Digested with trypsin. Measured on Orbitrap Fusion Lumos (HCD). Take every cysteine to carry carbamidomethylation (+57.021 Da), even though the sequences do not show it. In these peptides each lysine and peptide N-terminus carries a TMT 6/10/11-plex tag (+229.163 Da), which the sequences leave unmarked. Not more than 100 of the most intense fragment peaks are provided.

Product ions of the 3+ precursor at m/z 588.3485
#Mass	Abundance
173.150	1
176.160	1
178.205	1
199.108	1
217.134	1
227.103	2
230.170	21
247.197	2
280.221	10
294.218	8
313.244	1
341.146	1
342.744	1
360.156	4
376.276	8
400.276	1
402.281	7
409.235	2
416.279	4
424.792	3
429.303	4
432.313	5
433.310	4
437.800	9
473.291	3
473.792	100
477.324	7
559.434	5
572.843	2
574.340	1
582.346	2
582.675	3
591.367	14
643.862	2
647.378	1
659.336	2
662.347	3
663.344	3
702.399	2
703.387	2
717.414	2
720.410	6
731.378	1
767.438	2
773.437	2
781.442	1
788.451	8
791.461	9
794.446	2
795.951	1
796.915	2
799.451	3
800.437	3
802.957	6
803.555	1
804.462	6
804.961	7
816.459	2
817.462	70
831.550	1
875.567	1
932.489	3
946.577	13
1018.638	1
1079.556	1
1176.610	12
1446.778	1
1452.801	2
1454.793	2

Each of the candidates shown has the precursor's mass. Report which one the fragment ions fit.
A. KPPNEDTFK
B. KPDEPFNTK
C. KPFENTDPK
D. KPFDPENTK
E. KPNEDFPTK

D
b and y ion matches: 5 for A, 8 for B, 8 for C, 16 for D and 7 for E.

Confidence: high
Ions assigned:
PE-CO internal 199.108
PE internal 227.103
whole tag 230.170
b1++ 294.218
PEN internal 341.146
b2++ 342.744
PFD internal 360.156
y1 376.276
y5++ 409.235
b3++ 416.279
b4++ 473.792
y2 477.324
a1 559.434
y3-NH3 574.340
p-H2O+++ 582.346
p-NH3+++ 582.675
y3 591.367
b7++ 643.862
y4-H2O 702.399
y4-NH3 703.387
y4 720.410
y5-H2O 799.451
y5-NH3 800.437
a3 803.555
y5 817.462
b3 831.550
y6 932.489
b4 946.577
y7 1079.556
y8 1176.610